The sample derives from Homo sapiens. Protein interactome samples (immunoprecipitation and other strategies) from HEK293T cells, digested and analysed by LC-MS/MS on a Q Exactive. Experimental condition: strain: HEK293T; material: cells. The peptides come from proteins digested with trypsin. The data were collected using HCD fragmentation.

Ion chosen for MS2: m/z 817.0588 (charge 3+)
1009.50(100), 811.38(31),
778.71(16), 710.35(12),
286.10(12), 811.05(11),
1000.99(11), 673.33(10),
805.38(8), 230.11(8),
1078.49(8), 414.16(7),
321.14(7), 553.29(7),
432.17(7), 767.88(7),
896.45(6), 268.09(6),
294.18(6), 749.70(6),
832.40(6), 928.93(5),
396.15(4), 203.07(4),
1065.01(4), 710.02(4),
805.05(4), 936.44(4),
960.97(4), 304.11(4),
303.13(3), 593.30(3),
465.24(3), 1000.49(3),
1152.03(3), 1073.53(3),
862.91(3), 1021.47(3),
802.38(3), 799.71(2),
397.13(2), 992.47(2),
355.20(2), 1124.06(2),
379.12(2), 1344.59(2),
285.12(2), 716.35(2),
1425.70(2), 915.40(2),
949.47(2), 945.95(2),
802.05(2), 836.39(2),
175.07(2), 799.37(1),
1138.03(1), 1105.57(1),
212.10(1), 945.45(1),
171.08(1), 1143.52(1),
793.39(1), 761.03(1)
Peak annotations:
y2	294.18
y4	465.24
y5	593.30
y7	836.39
y8	949.47
y9	1105.57
y9(2+)	553.29
y13(2+)	767.88
y14(2+)	832.40
y15(2+)	896.45
y16(2+)	960.97
y17(2+)	1009.50
y18(2+)	1073.53
y19(2+)	1124.06
y19(3+)	749.70
y20(3+)	778.71
b2	203.07
b3	304.11
b4	432.17
b8	915.40
b12	1344.59
b16(2+)	928.93
b18(2+)	1021.47
b19(2+)	1078.49
b20(2+)	1152.03
y17-18(2+)	1000.49
y17-17(2+)	1000.99
y18-17(2+)	1065.01
b3-18	286.10
b4-18	414.16
b20-17(2+)	1143.52
a2	175.07
precursor-18(3+)	811.05
precursor-17(3+)	811.38
int. TQ-18	212.10
int. TQ	230.11
int. PEK	355.20
Likeliest peptide: N(deam)STQPEKESNLDRLNEQGNFK
Certainty: 0.99
Precursor mass error: +1.2 ppm
Explained intensity: 76%
Backbone bonds with an ion: 16 of 20
Source protein: E3 ubiquitin-protein ligase RBBP6 (RBBP6, Q7Z6E9)
Residues: 1421-1441
Taxon: Homo sapiens
Precursor neutral mass: 2448.155 Da
Order not shown by the fragments: S9-D12, N15-E16